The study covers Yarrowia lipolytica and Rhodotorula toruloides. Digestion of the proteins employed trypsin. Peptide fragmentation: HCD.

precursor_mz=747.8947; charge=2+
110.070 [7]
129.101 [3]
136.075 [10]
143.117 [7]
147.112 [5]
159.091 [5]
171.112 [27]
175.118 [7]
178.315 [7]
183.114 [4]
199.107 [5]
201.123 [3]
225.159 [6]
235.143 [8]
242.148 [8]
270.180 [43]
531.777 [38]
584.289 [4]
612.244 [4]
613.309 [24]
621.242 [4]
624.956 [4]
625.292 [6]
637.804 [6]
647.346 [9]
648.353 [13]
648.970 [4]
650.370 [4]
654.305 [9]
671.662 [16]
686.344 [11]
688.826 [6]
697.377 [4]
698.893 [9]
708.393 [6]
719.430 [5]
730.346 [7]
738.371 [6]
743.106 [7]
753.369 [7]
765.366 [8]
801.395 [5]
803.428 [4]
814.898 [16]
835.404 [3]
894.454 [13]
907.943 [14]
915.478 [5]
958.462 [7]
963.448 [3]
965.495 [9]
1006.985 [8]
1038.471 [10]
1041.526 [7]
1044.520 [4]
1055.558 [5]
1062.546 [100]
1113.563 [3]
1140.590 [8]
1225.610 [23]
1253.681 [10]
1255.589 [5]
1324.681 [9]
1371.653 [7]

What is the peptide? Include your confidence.
#1 AVVYPAGELGEVYK (secure)

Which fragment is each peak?
1062.546 y10, 270.180 b3, 531.777 y10++, 171.112 b2, 613.309 y11++, 1225.610 y11, 894.454 y8, 136.075 imm Y, 965.495 y9, 1324.681 y12, 143.117 a2, 708.393 y6, 147.112 y1, 129.101 y1-H2O

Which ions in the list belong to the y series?
y1, y6, y8, y9, y10, y11 and y12.

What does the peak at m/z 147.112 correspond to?
At m/z 147.112: y1, corresponding to the last residue (K), charge 1+.